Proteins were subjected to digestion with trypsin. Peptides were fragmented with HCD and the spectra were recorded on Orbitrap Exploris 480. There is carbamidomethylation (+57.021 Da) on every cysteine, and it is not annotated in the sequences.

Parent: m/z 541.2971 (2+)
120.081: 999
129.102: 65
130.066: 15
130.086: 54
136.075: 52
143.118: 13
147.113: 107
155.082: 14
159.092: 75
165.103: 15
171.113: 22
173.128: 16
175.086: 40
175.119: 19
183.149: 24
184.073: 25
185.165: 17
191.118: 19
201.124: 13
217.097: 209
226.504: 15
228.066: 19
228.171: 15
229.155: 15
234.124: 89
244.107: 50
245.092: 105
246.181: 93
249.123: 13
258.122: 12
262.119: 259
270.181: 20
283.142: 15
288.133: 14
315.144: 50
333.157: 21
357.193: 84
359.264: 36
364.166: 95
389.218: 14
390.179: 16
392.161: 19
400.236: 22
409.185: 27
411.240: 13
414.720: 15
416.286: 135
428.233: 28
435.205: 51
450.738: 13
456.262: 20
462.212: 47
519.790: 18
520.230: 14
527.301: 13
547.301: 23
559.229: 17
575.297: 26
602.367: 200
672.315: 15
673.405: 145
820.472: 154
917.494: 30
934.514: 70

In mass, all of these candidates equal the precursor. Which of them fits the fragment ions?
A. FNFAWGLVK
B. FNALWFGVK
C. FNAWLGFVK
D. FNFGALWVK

Choose A, FNFAWGLVK. Looking at matched b and y ions, we get 10 for A, 6 for B, 6 for C and 7 for D.

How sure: 0.99
Annotation:
120.08	imm. F
129.10	y1-H2O
130.09	y1-NH3
143.12	internal GL-CO
147.11	y1
159.09	imm. W
171.11	internal GL
228.17	y2-H2O
229.16	y2-NH3
234.12	a2
244.11	b2-H2O
245.09	b2-NH3
246.18	y2
258.12	internal AW
262.12	b2
270.18	internal GLV
315.14	internal AWG
333.16	internal NFA
357.19	internal WGL
359.26	y3
392.16	b3-NH3
409.19	b3
416.29	y4
456.26	internal WGLV
462.21	b4-H2O
602.37	y5
673.41	y6
820.47	y7
917.49	y8-NH3
934.51	y8